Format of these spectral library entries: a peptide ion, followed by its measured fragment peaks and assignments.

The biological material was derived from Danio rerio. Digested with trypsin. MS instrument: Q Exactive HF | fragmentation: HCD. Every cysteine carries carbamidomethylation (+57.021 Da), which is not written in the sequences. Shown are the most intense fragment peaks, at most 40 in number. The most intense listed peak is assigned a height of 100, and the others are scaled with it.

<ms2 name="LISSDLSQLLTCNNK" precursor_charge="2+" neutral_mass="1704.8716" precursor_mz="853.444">
<x>120.081 129.103 136.076 147.113 175.119 199.181 201.124 213.081 227.176 261.157 290.099 314.208 375.196 403.181 423.189 498.256 516.267 535.231 607.738 636.278 713.346 731.358 732.349 749.362 826.430 844.443 845.427 862.448 961.450 973.490 990.508 1025.456 1060.513 1077.539 1190.624 1305.646 1392.685 1398.556 1462.674 1479.715</x>
<i>18 11 7 7 8 100 10 16 47 10 18 10 16 14 8 9 17 26 10 55 9 15 7 43 8 16 9 31 7 12 17 7 10 51 15 8 12 9 9 46</i>
<ann>"" "y1-H2O" "" "y1" "" "a2" "internal-IS" "" "b2" "y2" "internal-SSD" "b3" "y3" "internal-ISSD" "" "b5-H2O" "b5" "y4" "" "y5" "" "y6-H2O" "" "y6" "b8-H2O" "b8" "y7-NH3" "y7" "" "" "y8" "" "y9-NH3" "y9" "y10" "y11" "y12" "" "" "y13"</ann>
</ms2>
Assignment confidence: 99%

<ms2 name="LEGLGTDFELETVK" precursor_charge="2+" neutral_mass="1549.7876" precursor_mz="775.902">
<x>110.072 120.081 129.103 130.087 136.076 143.118 147.113 171.114 175.120 185.093 185.165 201.124 213.160 215.139 243.134 300.156 347.230 385.247 444.281 476.271 526.788 530.263 589.356 625.809 663.381 756.355 865.469 893.436 980.495 992.506 1005.496 1081.542 1091.524 1120.553 1138.563 1153.548 1250.608 1251.628 1308.670 1337.642</x>
<i>22 39 44 20 20 24 42 14 20 14 36 15 29 68 71 78 21 20 23 14 17 18 15 18 15 14 23 30 27 37 14 23 15 16 100 15 17 22 57 14</i>
<ann>"" "imm F" "y1-H2O" "y1-NH3" "" "internal-GL-CO" "y1" "internal-GL" "" "" "" "internal-TV" "" "a2" "b2" "b3" "y3" "" "" "y4" "" "" "y5" "" "" "" "y7" "" "y8" "" "" "y9" "" "y10-H2O" "y10" "" "" "" "y12" ""</ann>
</ms2>
Assignment confidence: 99%